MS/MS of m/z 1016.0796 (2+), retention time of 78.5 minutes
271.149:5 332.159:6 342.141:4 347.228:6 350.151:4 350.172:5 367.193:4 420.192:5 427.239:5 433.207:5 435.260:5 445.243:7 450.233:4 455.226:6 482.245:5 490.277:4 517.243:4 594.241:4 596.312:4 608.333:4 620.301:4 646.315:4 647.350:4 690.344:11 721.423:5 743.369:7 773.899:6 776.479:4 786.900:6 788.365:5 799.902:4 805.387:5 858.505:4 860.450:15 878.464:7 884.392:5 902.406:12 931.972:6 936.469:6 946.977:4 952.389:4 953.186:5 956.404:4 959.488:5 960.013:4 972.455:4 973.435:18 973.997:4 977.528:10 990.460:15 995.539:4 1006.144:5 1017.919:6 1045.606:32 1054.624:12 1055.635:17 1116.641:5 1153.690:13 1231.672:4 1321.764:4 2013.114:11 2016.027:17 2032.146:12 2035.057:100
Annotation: 858.505 (y8) | 1054.624 (y10 +PV) | 1153.690 (y11 +V) | 350.172 (b3 +TFT) | 878.464 (b8) | 977.528 (b9 +V) | 332.159 (b3-H2O) | 445.243 (b4-H2O) | 860.450 (b8-H2O)
Best match: TFTITQSVVPVLVNATVNK
Confidence: 0.60
Runners-up: something else (confidence 0.40)
Measured neutral mass: 2030.145 Da

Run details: The biological material was derived from Flavobacterium johnsoniae. Conditions of this sample: medium: CYE medium. The protein sample was treated with trypsin for digestion. The data come from timsTOF Pro.